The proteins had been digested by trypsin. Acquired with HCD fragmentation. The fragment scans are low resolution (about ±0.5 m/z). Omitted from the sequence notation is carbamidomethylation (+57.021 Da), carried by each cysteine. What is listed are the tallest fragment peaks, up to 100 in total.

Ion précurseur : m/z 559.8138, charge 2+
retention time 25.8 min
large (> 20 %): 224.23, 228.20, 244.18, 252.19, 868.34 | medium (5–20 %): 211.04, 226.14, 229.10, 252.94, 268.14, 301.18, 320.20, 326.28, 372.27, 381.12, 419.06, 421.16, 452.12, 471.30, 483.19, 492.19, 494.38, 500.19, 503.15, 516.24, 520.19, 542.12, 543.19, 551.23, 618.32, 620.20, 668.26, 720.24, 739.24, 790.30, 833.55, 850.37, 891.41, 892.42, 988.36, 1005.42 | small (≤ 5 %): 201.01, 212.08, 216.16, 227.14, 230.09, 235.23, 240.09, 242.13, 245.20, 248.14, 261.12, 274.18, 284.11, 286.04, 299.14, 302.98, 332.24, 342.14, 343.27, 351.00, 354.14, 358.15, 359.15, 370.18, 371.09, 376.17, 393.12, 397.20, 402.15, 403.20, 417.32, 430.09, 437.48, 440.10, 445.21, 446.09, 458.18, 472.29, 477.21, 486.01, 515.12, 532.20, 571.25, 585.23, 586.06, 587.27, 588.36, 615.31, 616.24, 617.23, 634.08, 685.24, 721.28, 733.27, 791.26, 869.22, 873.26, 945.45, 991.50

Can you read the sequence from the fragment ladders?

A neutral mass of 1117.613 Da follows from the precursor at m/z 559.8138 with charge 2+.

From a start of water plus a proton (19.018), the y ions read from the C-terminal end:
y2 244.18: +225.16 = tentatively K/Q + P, order unknown
y3 372.27: +128.09 = K/Q
y4 471.30: +99.03 = V
y5 618.32: +147.02 = F
y6 733.27: +114.95 = D
y7 790.30: +57.03 = G
y8 891.41: +101.11 = T
y9 1005.42: +114.01 = N
MH+ - last y ion: 113.20 = L/I

These steps get as far as LNTGDFV(K/Q)[gap 225.16], leaving the gaps open. L = Leu or Ile.

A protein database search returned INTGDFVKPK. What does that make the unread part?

PK accounts for the 225.16 gap (calc. 225.148).
Calculated mass 1117.613 Da; observed 1117.613 Da.

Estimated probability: 0.99
Peaks accounted for: b2-NH3 211.04, b2 228.20, y2 244.18, y3 372.27, y4 471.30, b5-H2O 483.19, y9-H2O++ 494.38, y5 618.32, a6 620.20, y6 733.27, y7 790.30, y7 M+1 791.26, y8 891.41, y8 M+1 892.42, y9 1005.42